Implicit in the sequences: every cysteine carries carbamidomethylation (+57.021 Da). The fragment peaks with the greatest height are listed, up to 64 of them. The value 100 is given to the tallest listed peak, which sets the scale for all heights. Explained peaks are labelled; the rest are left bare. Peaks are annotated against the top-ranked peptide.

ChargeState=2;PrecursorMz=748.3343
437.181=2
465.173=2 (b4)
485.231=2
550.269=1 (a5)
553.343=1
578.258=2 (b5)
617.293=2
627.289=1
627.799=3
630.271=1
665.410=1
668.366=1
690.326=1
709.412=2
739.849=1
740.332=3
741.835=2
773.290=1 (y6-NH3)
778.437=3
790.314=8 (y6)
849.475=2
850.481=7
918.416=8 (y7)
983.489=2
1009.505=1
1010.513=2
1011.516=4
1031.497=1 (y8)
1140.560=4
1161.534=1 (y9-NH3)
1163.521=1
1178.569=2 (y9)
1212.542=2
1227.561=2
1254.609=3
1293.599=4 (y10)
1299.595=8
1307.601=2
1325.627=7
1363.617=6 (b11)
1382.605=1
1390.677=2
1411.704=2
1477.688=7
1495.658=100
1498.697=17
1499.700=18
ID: MADFIKPEYMHN (strong, 90%)
Mods: none; Precursor error: -6.4 ppm; Intensity explained: 14%; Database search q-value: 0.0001; Protein match: Cytochrome c oxidase subunit 4, mitochondrial (PDIGIT_LOCUS7793, A0A9W4UHC9); Residues: 192-203; Order not shown by the fragments: M1-A2, P7-H11

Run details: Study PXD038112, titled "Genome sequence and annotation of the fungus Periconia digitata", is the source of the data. organism=Periconia digitata. Sample conditions: strain: Y3 (CNCM I-4278); material: mycelium. The proteins were cleaved with trypsin. Recorded on timsTOF Pro.